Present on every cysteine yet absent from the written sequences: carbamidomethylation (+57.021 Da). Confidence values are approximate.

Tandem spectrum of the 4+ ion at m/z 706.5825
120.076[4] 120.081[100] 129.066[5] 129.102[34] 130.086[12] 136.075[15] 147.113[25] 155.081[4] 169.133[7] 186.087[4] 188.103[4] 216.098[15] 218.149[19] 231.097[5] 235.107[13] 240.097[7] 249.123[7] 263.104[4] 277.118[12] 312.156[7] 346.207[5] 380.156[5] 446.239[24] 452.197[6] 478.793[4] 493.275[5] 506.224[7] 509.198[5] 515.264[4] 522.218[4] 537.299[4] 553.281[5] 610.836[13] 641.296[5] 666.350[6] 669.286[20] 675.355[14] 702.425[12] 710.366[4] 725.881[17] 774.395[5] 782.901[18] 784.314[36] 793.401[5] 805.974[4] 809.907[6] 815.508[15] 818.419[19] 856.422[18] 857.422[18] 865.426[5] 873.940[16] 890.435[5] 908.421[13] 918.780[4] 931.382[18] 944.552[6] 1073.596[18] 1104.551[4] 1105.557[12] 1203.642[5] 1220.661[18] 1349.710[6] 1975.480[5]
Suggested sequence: FDKDYDFEQANTEFEELRSQLAK
Certainty: 99%
Modifications: none
Molecular formula: C125H183N31O44
Calculated monoisotopic mass: 2822.3035 Da
Precursor error: -0.9 ppm
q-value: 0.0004
Neutral mass: 2822.301 Da
Order not shown by the fragments: F1-D2, K3-D4, E8-Q9, R18-L21
Peak assignments: 120.081 immonium F; 784.314 b6; 129.102 y1-H2O; 147.113 y1; 669.286 b5; 818.419 y14 2+; 218.149 y2; 1073.596 y9; 1220.661 y10; 782.901 y13 2+; 931.382 b7; 725.881 y12 2+; 873.940 y15-NH3 2+; 136.075 immonium Y; 815.508 y7; 216.098 int NT; 675.355 y11 2+; 610.836 y10 2+; 235.107 a2; 702.425 y6; 277.118 int FE; 130.086 y1-NH3; 506.224 b4; 249.123 int FE-CO; 666.350 y11-H2O 2+; 944.552 y8; 809.907 y14-NH3 2+; 1349.710 y11; 641.296 a5; 231.097 int TE; 1203.642 y10-NH3; 188.103 int NT-CO; 186.087 int AN; 537.299 y9 2+; 522.218 int DKDY; 263.104 b2

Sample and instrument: The sample was digested using trypsin. Spectrometer: Orbitrap Fusion.